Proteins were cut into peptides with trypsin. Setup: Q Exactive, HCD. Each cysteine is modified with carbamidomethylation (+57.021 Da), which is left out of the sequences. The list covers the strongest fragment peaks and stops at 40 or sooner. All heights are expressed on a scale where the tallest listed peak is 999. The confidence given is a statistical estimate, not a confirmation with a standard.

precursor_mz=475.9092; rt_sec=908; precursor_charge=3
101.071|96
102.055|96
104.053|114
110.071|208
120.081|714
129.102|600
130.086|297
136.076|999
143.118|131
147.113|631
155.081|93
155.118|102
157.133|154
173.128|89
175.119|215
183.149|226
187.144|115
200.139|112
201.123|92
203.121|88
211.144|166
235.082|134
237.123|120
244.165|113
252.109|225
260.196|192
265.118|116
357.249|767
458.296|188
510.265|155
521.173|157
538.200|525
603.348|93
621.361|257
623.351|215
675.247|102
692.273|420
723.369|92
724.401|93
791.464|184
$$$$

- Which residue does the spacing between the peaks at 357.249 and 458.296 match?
  They sit 101.047 apart, and that matches threonine (T) (residue mass 101.048).

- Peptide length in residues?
  It contains 14 residues.

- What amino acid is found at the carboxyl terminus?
  Lysine, K.

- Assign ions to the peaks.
  y1 147.113 | y2 260.196 | y3 357.249 | y4 458.296 | y5 621.361 | y7 791.464 | b2 252.109 | b6 538.200 | b8 692.273 | y1-H2O 129.102 | y1-NH3 130.086 | y5-H2O 603.348 | b2-NH3 235.082 | b6-NH3 521.173 | b8-NH3 675.247 | GP internal 155.081 | PL-CO internal 183.149 | PL internal 211.144 | YT-CO internal 237.123 | YT internal 265.118 | Imm-H 110.071 | Imm-Y 136.076

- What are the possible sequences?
  NHDGGGPGIYTPLK - almost certain, 99%

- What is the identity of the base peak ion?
  The signal at m/z 136.076 is annotated Imm-Y: the immonium ion of tyrosine.

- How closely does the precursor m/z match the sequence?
  The theoretical value, m/z 475.9089, yields a relative error of +0.7 ppm.